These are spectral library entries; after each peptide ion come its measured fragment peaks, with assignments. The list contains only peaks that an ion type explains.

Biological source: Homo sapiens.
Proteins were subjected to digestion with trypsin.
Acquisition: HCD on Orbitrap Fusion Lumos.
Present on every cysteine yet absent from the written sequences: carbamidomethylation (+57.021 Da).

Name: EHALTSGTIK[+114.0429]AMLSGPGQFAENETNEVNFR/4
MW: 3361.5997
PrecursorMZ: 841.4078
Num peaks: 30
244.093 16 internal-EN
267.110 31 b2
283.140 25 internal-PGQ
320.138 18 b3-H2O
322.188 21 y2
338.146 27 b3
340.160 16 internal-GPGQ
436.230 49 y3
451.233 37 b4
535.302 30 y4
664.342 40 y5
734.387 25 b13²⁺
778.388 76 y6
779.377 60 b8-H2O
797.380 38 b8
874.950 18 b17-NH3²⁺
879.432 100 y7
892.452 60 b9-H2O
910.461 30 b9
947.487 34 b18²⁺
990.459 23 y8-H2O
1008.479 54 y8
1021.013 20 b19²⁺
1105.489 30 y9-NH3
1121.047 19 b21²⁺
1122.520 87 y9
1234.532 41 y10-NH3
1251.567 42 y10
1305.569 19 y11-NH3
1322.598 30 y11
Match probability: 0.98